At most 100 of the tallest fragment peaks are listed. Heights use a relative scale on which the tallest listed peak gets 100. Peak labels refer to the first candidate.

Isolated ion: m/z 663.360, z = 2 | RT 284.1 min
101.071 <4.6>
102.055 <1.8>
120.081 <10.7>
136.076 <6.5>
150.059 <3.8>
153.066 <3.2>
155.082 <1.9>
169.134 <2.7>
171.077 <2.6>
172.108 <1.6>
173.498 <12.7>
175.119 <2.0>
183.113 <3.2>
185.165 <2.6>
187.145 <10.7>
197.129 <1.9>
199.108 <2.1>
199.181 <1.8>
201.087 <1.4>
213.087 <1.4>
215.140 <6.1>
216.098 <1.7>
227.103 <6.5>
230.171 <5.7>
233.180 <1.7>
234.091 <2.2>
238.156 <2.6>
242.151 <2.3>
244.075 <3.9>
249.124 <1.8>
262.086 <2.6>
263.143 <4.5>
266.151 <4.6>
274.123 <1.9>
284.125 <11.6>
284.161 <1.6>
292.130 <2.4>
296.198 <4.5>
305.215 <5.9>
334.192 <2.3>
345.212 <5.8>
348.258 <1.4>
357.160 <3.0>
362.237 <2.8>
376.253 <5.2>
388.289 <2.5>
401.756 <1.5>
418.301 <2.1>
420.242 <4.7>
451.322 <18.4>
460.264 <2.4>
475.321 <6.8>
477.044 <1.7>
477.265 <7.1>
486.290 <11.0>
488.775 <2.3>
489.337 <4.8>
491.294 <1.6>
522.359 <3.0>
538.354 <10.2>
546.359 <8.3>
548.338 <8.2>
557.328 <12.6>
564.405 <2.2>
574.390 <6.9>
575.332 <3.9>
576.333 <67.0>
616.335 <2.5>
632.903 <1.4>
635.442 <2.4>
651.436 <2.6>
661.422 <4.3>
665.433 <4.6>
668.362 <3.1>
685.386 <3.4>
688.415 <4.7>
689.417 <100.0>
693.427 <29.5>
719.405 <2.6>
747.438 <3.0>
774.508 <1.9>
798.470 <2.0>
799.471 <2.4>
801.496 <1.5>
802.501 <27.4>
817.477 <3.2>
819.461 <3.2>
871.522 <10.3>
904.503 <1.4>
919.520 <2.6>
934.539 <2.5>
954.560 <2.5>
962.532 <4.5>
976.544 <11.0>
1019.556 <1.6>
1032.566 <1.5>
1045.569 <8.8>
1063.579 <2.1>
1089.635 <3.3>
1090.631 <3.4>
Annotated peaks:
- y1 +M, 150.059
- y2 +L, 263.143
- b1 +[TMTpro]-D, 420.242
- b2 +G, 477.265
- b3 +V, 576.333
- b4 +I, 689.417
- b5 +L, 802.501
- b6 +C[Carbamidomethyl], 962.532
- b7 +T, 1063.579
- b7-H2O, 1045.569
- a3, 548.338
- a4, 661.422
- a5, 774.508
- a6, 934.539
- whole tag, 305.215
What it could be: {"[TMTpro]-DGVILC[Carbamidomethyl]TLM": "99%"}
Modifications: a TMTpro tag on the N-terminus and carbamidomethylation on C6; Elemental formula: C51[13C]7H101N11[15N]2O17S2; Monoisotopic mass: 1324.7055 Da; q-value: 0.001; Source protein: Calponin-2 (Cnn2, Q08093); Location: 56-64; Measured neutral mass: 1324.705 Da; Termini: one end was not made by the enzyme; Residues whose order the peaks leave open: none

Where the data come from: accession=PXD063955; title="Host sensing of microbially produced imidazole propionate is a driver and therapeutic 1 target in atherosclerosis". The sample originates from Mus musculus. The protease here was trypsin. The fragmentation method was HCD, and the measurements were made on Orbitrap Fusion.